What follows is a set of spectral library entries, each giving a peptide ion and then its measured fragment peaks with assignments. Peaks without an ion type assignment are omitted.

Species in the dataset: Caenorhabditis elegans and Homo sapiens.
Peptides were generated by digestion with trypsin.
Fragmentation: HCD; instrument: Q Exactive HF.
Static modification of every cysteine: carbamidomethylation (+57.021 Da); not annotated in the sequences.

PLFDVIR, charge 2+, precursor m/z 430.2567
70.066   100 (imm P);
183.149   75 (a2);
649.368   50 (y5);
86.097   45 (imm L/I);
175.119   32 (y1);
762.452   27 (y6);
387.271   26 (y3);
72.081   22 (imm V);
211.144   21 (b2);
502.298   13 (y4);
120.081   11 (imm F);
271.177   8 (y2-NH3);
362.171   6 (FDV internal);
376.186   4 (LFD internal);
263.102   3 (FD internal);
158.092   3 (y1-NH3);
288.203   3 (y2);
213.160   3 (VI internal);
233.165   3 (LF-CO internal);
185.164   3 (VI-CO internal);
88.040   2 (imm D);
473.236   2 (b4);
370.245   2 (y3-NH3);
112.087   2 (imm R-NH3);
455.228   2 (b4-H2O);
632.343   2 (y5-NH3);
261.160   2 (LF internal)
Confidence: 99%

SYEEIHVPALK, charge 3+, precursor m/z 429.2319
223.108   100 (a2);
136.076   39 (imm Y);
147.113   28 (y1);
110.072   25 (imm H);
129.102   21 (y1-H2O);
130.086   21 (y1-NH3);
185.129   19 (AL internal);
157.134   15 (AL-CO internal);
332.710   11 (y6++);
259.092   11 (EE internal);
260.197   10 (y2);
527.356   9 (y5);
169.097   8 (PA internal);
251.103   7 (b2);
237.135   6 (HV internal);
282.181   6 (PAL internal);
231.096   5 (EE-CO internal);
102.055   5 (imm E);
664.419   5 (y6);
251.149   5 (IH internal);
509.296   4 (y9-H2O++);
389.252   4 (y7++);
380.193   4 (EIH internal);
241.082   4 (EE-H2O internal);
209.140   4 (HV-CO internal);
331.234   3 (y3)
Confidence: 99%

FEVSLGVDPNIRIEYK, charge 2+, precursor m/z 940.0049
1032.586   100 (y8);
277.118   83 (b2);
1303.700   38 (y11);
249.123   33 (a2);
136.076   25 (imm Y);
147.113   23 (y1);
129.102   21 (y1-H2O);
201.124   20 (SL internal);
1147.611   19 (y9);
445.207   17 (b4-H2O);
173.129   15 (SL-CO internal);
310.177   14 (y2);
376.188   14 (b3);
187.108   13 (VS internal);
1503.823   12 (y13);
130.087   12 (y1-NH3);
463.219   11 (b4);
229.119   9 (EV internal);
258.144   8 (SLG internal);
171.113   8 (LG internal);
215.139   7 (IE-CO internal);
169.097   7 (VS-H2O internal);
1015.569   7 (y8-NH3);
708.406   6 (y5);
723.410   6 (PNIRIE internal);
1246.667   6 (y10);
183.113   6 (SL-H2O internal);
752.408   6 (y13++);
243.135   6 (IE internal);
212.103   5 (PN internal);
385.209   5 (LGVD internal);
143.118   5 (LG-CO internal);
516.796   5 (y8++);
157.097   5 (GV internal);
357.214   5 (VSLG internal);
1602.872   5 (y14);
228.136   5 (NI internal);
272.126   5 (GVD internal);
200.139   5 (NI-CO internal)
Confidence: 99%